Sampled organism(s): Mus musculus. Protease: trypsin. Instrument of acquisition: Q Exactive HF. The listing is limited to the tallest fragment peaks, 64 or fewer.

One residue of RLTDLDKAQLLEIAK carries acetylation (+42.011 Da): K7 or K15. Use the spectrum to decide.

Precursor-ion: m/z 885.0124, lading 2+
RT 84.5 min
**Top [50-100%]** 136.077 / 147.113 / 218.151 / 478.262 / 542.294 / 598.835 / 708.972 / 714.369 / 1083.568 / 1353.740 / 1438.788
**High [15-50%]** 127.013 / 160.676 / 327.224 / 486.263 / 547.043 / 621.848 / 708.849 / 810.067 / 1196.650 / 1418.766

The site turns out to be K7: RLTDLDK[+42.0106]AQLLEIAK. It is K7, and not K15, that fits y2 at 218.151, b9^2 at 542.294 and b12 at 1438.788.

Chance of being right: 0.99
Annotation: y1 147.113, y2 218.151, b8^2 478.262, b4 486.263, b9^2 542.294, b10^2 598.835, b6 714.369, b9 1083.568, b10 1196.650, b12 1438.788